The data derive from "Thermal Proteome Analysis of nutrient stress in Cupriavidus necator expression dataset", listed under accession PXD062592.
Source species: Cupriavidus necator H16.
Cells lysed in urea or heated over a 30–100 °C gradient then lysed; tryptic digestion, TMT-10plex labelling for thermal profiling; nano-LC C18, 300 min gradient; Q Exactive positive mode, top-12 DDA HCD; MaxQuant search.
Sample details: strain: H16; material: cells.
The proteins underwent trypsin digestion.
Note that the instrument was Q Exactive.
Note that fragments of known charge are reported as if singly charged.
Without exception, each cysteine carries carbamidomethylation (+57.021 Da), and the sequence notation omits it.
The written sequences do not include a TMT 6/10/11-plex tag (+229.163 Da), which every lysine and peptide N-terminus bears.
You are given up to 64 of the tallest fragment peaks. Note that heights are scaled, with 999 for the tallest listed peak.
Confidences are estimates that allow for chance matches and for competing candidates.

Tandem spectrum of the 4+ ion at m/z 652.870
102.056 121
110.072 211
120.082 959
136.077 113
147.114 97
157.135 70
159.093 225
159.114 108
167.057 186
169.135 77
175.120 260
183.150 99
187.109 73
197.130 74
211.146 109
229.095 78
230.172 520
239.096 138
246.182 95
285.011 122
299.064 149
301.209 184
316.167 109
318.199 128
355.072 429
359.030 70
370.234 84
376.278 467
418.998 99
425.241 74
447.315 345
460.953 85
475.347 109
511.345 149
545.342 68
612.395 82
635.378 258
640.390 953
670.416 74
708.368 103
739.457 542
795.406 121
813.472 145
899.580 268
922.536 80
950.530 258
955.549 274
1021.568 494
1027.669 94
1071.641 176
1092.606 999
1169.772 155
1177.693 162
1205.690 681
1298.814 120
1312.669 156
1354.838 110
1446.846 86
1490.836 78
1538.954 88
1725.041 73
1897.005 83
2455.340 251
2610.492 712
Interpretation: LGVAAGDHAAIVWPLLCGMAK
Confidence: very high
Chemical formula: C113[13C]8H196N28[15N]2O29S2
Monoisotopic mass: 2607.4435 Da
Cleavages seen: 10 of 20
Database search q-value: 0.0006
Measured neutral mass: 2607.451 Da
Ions assigned: immonium H at 110.072, immonium W at 159.093, cleaved tag at 230.172, y1 at 376.278, y2 at 447.315, y4 at 635.378, y5 at 795.406, b7 at 813.472, a8 at 922.536, b8 at 950.530, b9 at 1021.568, b10 at 1092.606, a11 at 1177.693, b11 at 1205.690, b13 at 1490.836